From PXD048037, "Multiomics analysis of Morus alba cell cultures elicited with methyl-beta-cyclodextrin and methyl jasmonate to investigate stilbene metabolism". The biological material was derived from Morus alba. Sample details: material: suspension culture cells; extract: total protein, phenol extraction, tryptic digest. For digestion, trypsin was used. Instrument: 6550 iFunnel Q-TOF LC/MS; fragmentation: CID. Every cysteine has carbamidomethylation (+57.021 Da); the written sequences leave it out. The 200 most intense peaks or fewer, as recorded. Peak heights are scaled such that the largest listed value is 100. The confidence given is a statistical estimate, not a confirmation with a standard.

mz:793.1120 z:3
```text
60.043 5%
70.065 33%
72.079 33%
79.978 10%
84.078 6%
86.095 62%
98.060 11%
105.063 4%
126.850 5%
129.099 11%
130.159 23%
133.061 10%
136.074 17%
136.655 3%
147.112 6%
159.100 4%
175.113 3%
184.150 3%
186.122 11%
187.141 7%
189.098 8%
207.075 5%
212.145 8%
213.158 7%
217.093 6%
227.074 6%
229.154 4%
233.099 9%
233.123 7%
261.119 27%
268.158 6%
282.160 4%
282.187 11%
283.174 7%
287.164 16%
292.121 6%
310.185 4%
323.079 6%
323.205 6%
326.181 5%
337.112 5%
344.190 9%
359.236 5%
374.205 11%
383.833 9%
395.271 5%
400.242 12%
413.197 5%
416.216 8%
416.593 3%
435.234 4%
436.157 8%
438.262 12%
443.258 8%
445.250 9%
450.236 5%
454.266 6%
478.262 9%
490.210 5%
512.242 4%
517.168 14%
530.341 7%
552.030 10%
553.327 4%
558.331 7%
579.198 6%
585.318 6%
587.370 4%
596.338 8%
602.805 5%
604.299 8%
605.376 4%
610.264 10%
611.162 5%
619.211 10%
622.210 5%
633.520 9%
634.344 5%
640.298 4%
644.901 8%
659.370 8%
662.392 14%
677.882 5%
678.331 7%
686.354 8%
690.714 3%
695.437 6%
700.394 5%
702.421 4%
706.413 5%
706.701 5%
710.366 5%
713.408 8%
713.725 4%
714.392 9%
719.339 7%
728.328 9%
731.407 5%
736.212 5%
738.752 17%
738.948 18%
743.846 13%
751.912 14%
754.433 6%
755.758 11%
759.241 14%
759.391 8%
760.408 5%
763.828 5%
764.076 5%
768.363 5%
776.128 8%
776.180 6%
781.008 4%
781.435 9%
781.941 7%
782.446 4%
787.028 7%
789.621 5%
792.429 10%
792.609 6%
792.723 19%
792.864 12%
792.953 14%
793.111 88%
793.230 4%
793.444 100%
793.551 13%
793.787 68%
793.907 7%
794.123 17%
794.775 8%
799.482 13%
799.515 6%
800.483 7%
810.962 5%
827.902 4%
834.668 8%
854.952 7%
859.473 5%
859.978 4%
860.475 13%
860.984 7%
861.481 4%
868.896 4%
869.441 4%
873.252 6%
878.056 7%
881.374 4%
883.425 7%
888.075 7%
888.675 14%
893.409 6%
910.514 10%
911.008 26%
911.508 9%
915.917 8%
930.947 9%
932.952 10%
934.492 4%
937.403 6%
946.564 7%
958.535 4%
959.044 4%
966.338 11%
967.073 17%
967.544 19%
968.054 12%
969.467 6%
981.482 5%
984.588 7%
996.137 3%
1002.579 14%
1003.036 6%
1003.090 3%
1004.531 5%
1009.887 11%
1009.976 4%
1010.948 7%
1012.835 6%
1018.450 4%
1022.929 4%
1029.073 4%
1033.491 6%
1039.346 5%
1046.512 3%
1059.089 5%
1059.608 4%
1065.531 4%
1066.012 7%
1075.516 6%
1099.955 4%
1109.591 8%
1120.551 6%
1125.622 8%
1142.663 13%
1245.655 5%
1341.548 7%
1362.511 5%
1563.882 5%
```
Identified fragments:
ion	m/z
y3 +AIR	359.236
y5 +FV	605.376
y6 +P	702.421
y7 +P	799.482
y7²⁺	400.242
y9 +GK	984.588
y11 +GT	1142.663
y14²⁺ +GYV	731.407
y18²⁺	910.514
y20²⁺ +AI	1002.579
y21²⁺ +L	1059.089
y22³⁺ +P	738.752
b2 +YP	261.119
b3 +L	374.205
b4 +A	445.250
b5 +I	558.331
b6 +T	659.370
y11-NH3	1125.622
y19-NH3²⁺	958.535
a2	233.123
precursor³⁺	793.111
GKP internal	283.174
KPP internal	323.205
GTGK internal	344.190
immonium P	70.065
immonium V	72.079
immonium L/I	86.095
immonium Y	136.074
precursor³⁺ 13C	793.444
y7 13C	800.483
y19-NH3²⁺ 13C	959.044
Sequence: YPLAITGVTGYVGTGKPPFVAIR (confidence 90%)
Calculated monoisotopic mass: 2376.3206 Da
Error: -2.7 ppm
Share of listed intensity explained: 30%
Cleavages seen: 13 of 22
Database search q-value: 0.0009
From protein: IAA-amino acid hydrolase ILR1-like 4 (L484_008120, W9QMT6)
Residues: 89-111
Observed mass: 2376.314 Da